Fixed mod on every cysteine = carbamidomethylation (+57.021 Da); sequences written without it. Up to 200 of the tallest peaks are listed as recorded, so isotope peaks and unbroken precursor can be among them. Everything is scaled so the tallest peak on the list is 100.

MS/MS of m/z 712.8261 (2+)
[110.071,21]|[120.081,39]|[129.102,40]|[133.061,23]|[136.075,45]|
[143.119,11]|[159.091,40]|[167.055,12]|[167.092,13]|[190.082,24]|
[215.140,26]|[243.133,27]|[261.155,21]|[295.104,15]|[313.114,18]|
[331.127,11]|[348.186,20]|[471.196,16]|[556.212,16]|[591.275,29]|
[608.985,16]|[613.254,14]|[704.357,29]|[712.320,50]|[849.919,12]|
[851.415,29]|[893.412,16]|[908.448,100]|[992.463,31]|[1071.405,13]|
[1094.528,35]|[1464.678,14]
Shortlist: unknown
Observed mass: 1423.638 Da

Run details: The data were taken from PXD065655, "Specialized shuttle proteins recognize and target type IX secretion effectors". Sample organism: Flavobacterium johnsoniae. Recorded for this sample: strain: CJ1827 (streptomycin-resistant derivative of ATCC 17061); material: cell lysate; medium: Casitone Yeast Extract (CYE); extract: anti-GFP co-immunoprecipitation after DSSO cross-linking. Digestion: trypsin. Tandem mass spectra were obtained on Q Exactive Plus. Note that fragments of known charge are reported as if singly charged.